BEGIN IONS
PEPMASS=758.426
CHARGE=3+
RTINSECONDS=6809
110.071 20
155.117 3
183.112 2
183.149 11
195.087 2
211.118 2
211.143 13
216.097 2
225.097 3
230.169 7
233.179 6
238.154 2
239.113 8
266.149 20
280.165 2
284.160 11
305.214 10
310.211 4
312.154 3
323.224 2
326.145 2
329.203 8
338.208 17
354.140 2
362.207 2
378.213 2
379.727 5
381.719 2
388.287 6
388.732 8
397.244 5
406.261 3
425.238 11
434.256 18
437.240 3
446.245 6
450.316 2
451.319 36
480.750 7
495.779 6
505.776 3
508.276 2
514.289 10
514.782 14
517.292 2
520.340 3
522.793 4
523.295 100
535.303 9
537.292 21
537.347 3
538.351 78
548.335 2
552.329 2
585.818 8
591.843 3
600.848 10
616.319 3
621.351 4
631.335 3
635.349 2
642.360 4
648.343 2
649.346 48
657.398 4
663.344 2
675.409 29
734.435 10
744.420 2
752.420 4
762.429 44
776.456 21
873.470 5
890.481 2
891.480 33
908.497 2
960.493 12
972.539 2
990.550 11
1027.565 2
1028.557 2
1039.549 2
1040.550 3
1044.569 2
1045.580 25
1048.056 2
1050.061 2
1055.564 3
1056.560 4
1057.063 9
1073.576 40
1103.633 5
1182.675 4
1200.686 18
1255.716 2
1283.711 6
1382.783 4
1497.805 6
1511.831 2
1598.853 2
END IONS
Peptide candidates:
* (tmtpro)-ETNLES(-h2o)LPLVDTHSK(tmtpro) (0.80)
* (tmtpro)-ETNLE(-h2o)SLPLVDTHSK(tmtpro) (0.10)
Localization is not certain.
Identified fragments (first sequence): H immonium 110.071, int S(-h2o)L-CO 155.117, int S(-h2o)L 183.112, int LP-CO 183.149, int TH-CO 211.118, int LP 211.143, int TN 216.097, int HS 225.097, int TH 239.113, int S(-h2o)LP 280.165, intact tag 305.214, int PLV 310.211, int LES(-h2o) 312.154, int THS 326.145, y3-H2O 2+ 329.203, y3 2+ 338.208, int DTH 354.140, y4-H2O 2+ 379.727, y4 2+ 388.732, a1 406.261, int LES(-h2o)L 425.238, b1 434.256, y5-H2O 2+ 437.240, y5 2+ 446.245, y1 451.319, y6 2+ 495.779, b2-H2O 517.292, y2-H2O 520.340, b2 535.303, y2 538.351, y8-H2O 2+ 591.843, y8 2+ 600.848, a3 621.351, b3-H2O 631.335, b3 649.346, y3-H2O 657.398, int PLVDTH 663.344, y3 675.409, a4 734.435, b4-H2O 744.420, parent-H2O 3+ 752.420, b4 762.429, y4 776.456, b5 891.480, b6 960.493, y6-H2O 972.539, y6 990.550, a7 1045.580, b7-H2O 1055.564, b7-NH3 1056.560, b7 1073.576, y7 1103.633, y8-H2O 1182.675, y8 1200.686, a9 1255.716, b9 1283.711, b10 1382.783, b11 1497.805, y11 1511.831, b12 1598.853

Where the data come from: Experimental condition: fraction: 1. The protease here was trypsin. Method used for fragmentation: HCD.